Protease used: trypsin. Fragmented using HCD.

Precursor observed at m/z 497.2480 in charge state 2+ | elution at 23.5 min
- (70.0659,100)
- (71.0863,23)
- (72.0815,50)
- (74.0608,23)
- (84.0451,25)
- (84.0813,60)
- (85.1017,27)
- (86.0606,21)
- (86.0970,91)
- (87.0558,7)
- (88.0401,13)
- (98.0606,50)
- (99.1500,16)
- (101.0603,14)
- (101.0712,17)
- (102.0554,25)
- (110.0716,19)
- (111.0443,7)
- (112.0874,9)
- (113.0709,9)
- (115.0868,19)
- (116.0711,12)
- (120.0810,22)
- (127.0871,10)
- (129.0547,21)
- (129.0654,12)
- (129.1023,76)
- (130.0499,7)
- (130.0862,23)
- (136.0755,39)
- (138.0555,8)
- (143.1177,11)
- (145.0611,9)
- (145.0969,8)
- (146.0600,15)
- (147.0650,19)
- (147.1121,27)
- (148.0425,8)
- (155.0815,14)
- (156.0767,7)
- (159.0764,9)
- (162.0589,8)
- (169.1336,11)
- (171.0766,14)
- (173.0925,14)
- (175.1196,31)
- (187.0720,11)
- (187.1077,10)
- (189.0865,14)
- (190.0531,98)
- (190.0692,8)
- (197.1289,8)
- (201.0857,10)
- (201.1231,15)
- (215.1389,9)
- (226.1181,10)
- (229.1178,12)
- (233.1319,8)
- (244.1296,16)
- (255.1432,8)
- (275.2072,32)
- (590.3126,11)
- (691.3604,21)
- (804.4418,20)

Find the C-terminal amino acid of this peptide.
Residue: lysine (K).

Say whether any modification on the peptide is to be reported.
Yes, the peptide carries acetylation on the N-terminus and oxidation on M1.

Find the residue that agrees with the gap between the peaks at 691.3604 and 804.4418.
Observed difference: 113.0814. Matching residue: leucine or isoleucine (L/I). Residue mass: 113.0841.

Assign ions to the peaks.
147.1121: y1; 275.2072: y2; 590.3126: y5; 691.3604: y6; 804.4418: y7; 190.0531: b1; 129.1023: y1-H2O; 130.0862: y1-NH3; 162.0589: a1; 74.0608: T immonium; 84.0451: E-H2O immonium; 84.0813: K-NH3 immonium; 86.0970: L/I immonium; 88.0401: D immonium; 102.0554: E immonium

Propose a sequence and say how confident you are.
(+42.01)-M(+15.99)LTAEDKK 98%

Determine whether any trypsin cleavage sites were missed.
1, namely after K7.

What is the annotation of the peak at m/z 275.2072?
The ion at m/z 275.2072 is y2, corresponding to the last 2 residues (KK), charge 1+.